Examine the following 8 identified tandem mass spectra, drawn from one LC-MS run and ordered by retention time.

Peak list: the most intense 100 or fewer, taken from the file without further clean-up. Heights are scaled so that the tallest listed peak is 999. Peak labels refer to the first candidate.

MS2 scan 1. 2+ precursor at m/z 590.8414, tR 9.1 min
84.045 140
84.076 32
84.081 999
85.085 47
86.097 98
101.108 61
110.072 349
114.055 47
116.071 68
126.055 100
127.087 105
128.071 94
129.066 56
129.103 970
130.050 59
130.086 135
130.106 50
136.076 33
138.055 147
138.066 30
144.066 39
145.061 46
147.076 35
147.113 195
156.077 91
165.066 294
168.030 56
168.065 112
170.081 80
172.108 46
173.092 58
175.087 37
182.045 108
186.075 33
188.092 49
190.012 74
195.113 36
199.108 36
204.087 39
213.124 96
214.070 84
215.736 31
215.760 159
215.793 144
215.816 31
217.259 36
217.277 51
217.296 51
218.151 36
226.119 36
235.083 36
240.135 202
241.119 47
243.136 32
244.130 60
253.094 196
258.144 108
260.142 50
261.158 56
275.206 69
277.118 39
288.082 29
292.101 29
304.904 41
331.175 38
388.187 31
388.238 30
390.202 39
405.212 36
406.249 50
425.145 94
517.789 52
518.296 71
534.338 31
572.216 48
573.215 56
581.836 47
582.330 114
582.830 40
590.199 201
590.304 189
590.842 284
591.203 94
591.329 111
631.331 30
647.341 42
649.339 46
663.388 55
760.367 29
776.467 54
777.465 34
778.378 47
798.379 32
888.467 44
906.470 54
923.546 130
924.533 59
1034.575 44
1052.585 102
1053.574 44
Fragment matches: 147.113 (y1), 275.206 (y2), 406.249 (y3), 534.338 (y4), 663.388 (y5), 776.467 (y6), 923.546 (y7), 1052.585 (y8), 258.144 (b2), 405.212 (b3), 518.296 (b4), 647.341 (b5), 906.470 (b7), 1034.575 (b8), 517.789 (b8++), 129.103 (y1-H2O), 130.086 (y1-NH3), 388.238 (y3-H2O), 240.135 (b2-H2O), 241.119 (b2-NH3), 388.187 (b3-NH3), 888.467 (b7-H2O), 101.108 (a1), 581.836 (precursor-H2O++), 582.330 (precursor-NH3++), 590.842 (precursor++), 390.202 (int(EFL)), 84.045 (E-H2O immonium), 84.081 (K-NH3 immonium), 86.097 (L/I immonium), 85.085 (K-NH3 immonium iso1), 130.106 (y1-H2O iso1), 582.830 (precursor-NH3++ iso1), 777.465 (y6 iso1)
Rank 1: KEFLEKMKK
Conf.: high

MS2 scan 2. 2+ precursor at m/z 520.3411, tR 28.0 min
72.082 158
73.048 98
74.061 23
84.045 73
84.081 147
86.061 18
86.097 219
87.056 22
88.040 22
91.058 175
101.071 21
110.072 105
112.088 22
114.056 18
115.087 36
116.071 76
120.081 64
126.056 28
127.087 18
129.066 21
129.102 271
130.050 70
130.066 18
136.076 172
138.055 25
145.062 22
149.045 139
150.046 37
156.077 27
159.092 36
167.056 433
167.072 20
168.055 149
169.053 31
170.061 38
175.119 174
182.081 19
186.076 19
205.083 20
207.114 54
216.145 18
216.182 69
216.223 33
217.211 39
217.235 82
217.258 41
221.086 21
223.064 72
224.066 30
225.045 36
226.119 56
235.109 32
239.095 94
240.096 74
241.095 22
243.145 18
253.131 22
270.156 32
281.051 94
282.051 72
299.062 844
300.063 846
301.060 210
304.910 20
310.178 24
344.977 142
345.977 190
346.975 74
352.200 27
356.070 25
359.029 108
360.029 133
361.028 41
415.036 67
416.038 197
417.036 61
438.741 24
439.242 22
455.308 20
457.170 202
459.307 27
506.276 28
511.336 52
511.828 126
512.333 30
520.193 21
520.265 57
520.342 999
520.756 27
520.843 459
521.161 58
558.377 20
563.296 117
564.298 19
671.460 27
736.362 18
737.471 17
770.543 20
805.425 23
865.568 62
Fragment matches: 175.119 (y1), 459.307 (y4), 558.377 (y5), 671.460 (y6), 114.056 (b1), 270.156 (b2), 737.471 (b7), 865.568 (b8), 455.308 (y8-NH3++), 253.131 (b2-NH3), 352.200 (b3-NH3), 86.061 (a1), 511.336 (precursor-H2O++), 511.828 (precursor-NH3++), 520.342 (precursor++), 72.082 (V immonium), 84.081 (K-NH3 immonium), 86.097 (L/I immonium), 112.088 (R-NH3 immonium), 512.333 (precursor-NH3++ iso1), 520.843 (precursor++ iso1)
Rank 1: [+42.0106]-ARVLVGVKR
Conf.: fairly high

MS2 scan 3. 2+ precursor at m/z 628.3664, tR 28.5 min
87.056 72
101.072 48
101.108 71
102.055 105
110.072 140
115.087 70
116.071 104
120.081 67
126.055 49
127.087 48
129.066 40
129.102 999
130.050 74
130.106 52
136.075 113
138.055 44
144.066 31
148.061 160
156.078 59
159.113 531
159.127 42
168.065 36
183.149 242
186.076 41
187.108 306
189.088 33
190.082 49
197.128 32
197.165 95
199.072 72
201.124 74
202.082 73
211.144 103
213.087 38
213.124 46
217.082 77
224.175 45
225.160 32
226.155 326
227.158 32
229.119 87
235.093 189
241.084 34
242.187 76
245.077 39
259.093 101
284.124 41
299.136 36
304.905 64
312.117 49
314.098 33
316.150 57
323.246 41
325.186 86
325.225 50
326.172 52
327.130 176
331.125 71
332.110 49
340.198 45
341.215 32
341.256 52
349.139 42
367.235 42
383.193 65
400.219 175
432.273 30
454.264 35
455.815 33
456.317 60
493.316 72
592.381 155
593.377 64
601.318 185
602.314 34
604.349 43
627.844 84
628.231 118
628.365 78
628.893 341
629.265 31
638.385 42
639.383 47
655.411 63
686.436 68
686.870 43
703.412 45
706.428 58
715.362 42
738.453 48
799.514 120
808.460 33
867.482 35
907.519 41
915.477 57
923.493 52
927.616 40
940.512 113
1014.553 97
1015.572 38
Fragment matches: 148.061 (y1), 601.318 (y5), 715.362 (y6), 915.477 (y8), 1014.553 (y9), 242.187 (b2), 341.256 (b3), 655.411 (b6), 130.050 (y1-H2O), 259.093 (y2-H2O), 224.175 (b2-H2O), 225.160 (b2-NH3), 323.246 (b3-H2O), 638.385 (b6-NH3), 432.273 (b8-NH3++), 101.108 (a1), 628.365 (precursor++), 87.056 (N immonium), 102.055 (E immonium)
Rank 1: KIVSLNPKVEE
Conf.: fairly high

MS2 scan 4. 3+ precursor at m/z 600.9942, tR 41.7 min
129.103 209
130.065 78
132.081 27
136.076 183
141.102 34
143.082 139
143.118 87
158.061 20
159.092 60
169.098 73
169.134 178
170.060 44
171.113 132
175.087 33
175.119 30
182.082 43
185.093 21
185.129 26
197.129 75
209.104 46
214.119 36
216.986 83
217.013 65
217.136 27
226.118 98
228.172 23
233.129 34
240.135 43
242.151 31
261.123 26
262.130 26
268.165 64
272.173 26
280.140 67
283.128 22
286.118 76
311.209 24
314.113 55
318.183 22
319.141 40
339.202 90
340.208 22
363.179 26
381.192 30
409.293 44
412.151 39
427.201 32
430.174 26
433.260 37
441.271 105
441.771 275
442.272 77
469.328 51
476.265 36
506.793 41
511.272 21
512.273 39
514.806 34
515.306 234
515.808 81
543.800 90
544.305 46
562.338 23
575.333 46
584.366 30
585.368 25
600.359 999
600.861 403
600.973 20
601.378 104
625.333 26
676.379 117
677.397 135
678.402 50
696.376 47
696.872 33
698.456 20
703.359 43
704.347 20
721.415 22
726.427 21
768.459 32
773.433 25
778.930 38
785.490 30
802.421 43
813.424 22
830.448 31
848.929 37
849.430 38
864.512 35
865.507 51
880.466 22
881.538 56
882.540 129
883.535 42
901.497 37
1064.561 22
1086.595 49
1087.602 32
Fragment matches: 182.082 (y1), 283.128 (y2), 512.273 (y4), 1086.595 (y10), 543.800 (y10++), 625.333 (y11++), 696.376 (y13++), 143.082 (b2), 214.119 (b3), 136.076 (Y immonium), 544.305 (y10++ iso1), 696.872 (y13++ iso1), 1087.602 (y10 iso1)
Rank 1: AAAPVAAYPGHAIVKTTY
Conf.: fairly high

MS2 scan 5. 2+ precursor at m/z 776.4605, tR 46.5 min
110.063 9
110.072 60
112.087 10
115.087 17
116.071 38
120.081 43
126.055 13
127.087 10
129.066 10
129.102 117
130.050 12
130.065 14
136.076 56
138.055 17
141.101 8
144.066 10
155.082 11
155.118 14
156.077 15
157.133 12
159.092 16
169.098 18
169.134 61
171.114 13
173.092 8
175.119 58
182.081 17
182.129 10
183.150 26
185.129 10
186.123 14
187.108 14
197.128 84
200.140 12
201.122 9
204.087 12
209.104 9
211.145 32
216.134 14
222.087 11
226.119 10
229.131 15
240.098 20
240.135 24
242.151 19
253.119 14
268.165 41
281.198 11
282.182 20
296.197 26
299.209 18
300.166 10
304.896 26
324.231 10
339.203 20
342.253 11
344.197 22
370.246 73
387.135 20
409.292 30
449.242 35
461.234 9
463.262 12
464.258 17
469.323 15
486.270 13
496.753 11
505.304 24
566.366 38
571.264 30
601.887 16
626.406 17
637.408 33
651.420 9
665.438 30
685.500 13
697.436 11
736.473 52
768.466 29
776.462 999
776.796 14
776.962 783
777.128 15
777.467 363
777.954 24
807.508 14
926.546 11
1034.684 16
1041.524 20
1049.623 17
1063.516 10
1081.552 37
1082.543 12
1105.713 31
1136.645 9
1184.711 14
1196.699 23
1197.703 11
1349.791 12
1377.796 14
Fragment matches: 175.119 (y1), 626.406 (y6), 697.436 (y7), 768.466 (y8), 240.135 (b3), 339.203 (b4), 486.270 (b5), 1136.645 (b12), 1377.796 (b15), 229.131 (y2-NH3), 300.166 (y3-NH3), 1049.623 (y11-NH3), 1196.699 (y12-NH3), 115.087 (a2), 776.462 (precursor++), 112.087 (R-NH3 immonium), 120.081 (F immonium), 776.962 (precursor++ iso1), 777.467 (precursor++ iso2), 1197.703 (y12-NH3 iso1)
Rank 1: AAPVFAARAAPIVAAR
Conf.: high

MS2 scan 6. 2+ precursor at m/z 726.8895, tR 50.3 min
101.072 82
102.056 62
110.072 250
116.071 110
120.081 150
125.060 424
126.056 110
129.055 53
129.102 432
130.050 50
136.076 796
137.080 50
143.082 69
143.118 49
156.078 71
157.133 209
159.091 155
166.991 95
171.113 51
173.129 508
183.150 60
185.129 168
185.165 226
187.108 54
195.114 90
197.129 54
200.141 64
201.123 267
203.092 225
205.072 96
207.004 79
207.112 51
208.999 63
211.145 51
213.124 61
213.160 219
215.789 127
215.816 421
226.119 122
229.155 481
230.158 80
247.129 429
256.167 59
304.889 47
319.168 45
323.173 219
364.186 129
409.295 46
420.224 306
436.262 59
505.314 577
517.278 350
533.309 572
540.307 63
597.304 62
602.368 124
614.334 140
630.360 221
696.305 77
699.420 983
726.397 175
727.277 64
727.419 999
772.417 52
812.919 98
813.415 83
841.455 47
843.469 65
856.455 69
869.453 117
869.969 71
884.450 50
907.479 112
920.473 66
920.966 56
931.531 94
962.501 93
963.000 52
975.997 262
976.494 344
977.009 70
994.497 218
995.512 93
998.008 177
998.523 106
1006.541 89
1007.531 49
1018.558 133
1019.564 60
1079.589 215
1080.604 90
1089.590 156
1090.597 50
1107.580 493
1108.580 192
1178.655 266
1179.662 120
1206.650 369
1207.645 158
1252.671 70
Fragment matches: 247.129 (y2), 931.531 (y9), 1018.558 (y10), 1089.590 (y11), 201.123 (b2), 364.186 (b3), 994.497 (b10), 1107.580 (b11), 1206.650 (b12), 976.494 (b10-H2O), 173.129 (a2), 1079.589 (a11), 1178.655 (a12), 136.076 (Y immonium), 137.080 (Y immonium iso1), 1019.564 (y10 iso1), 1090.597 (y11 iso1), 1108.580 (b11 iso1), 1179.662 (a12 iso1), 1207.645 (b12 iso1)
Rank 1: SLYASGRTTGIVLD
Conf.: high

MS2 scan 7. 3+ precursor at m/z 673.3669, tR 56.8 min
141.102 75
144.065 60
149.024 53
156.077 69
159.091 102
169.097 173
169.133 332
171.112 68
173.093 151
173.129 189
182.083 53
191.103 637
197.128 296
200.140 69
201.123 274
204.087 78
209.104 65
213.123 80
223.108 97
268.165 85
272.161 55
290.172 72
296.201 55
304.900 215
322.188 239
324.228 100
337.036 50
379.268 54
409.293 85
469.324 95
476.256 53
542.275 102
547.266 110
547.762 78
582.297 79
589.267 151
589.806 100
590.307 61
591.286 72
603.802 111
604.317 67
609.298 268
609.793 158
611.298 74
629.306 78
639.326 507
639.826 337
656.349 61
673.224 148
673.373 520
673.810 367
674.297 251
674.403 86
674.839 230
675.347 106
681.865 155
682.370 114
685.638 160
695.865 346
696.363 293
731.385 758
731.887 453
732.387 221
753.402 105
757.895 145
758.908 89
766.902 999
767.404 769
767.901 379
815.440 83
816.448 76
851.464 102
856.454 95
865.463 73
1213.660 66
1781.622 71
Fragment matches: 191.103 (y2), 290.172 (y3), 322.188 (b3), 542.275 (b5), 629.306 (b6), 582.297 (b12++), 639.326 (b14++), 695.865 (b15++), 731.385 (b16++), 766.902 (b17++), 173.093 (y2-H2O), 272.161 (y3-H2O), 611.298 (b6-H2O), 476.256 (b10-H2O++), 757.895 (b17-H2O++), 141.102 (int(AP-CO)), 169.097 (int(AP)), 169.133 (int(PV-CO)), 171.112 (int(GL)), 173.129 (int(VT-CO)), 197.128 (int(PV)), 201.123 (int(VT)), 209.104 (int(AH)), 268.165 (int(APV)), 639.826 (b14++ iso1), 696.363 (b15++ iso1), 731.887 (b16++ iso1), 732.387 (b16++ iso2), 767.404 (b17++ iso1), 767.901 (b17++ iso2)
Rank 1: LAHGYSGLGLGHGGIAAPVVTA
Conf.: high

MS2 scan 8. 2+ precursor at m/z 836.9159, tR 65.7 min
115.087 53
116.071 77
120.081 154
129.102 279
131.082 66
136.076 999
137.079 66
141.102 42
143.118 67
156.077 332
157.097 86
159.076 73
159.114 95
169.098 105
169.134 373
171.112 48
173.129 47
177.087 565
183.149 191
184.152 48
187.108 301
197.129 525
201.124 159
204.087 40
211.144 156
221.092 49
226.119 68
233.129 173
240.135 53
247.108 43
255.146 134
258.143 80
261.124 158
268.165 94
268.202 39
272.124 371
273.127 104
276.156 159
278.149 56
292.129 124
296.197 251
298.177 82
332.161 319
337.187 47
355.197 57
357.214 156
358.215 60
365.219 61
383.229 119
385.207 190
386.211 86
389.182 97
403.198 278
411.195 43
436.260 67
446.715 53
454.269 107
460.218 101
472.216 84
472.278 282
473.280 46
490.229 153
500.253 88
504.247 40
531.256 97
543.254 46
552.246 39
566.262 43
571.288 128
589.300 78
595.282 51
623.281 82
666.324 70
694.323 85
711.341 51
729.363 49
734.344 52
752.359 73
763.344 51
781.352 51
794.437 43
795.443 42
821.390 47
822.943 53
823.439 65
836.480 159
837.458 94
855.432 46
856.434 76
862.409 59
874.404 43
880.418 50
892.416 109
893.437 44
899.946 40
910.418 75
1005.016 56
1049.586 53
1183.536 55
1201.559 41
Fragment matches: 177.087 (y2), 276.156 (y3), 472.278 (y5), 292.129 (b3), 389.182 (b4), 552.246 (b5), 623.281 (b6), 694.323 (b7), 781.352 (b8), 880.418 (b9), 1201.559 (b12), 159.076 (y2-H2O), 258.143 (y3-H2O), 357.214 (y4-H2O), 454.269 (y5-H2O), 763.344 (b8-H2O), 862.409 (b9-H2O), 1183.536 (b12-H2O), 666.324 (a7), 268.165 (int(APV)), 296.197 (int(PVV)), 332.161 (int(AYP)), 355.197 (int(SAPV)), 383.229 (int(PVVS)), 403.198 (int(PYAA)), 490.229 (int(PYAAS)), 589.300 (int(PYAASV)), 136.076 (Y immonium), 137.079 (Y immonium iso1), 358.215 (y4-H2O iso1), 473.280 (y5 iso1)
Rank 1: GAYPYAASVYSAPVVSA
Conf.: high

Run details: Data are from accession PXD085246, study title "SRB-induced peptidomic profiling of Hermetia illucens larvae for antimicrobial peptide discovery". Sample organism: Hermetia illucens. Digestion protocol: none (no protease). Setup: Q Exactive HF-X, HCD.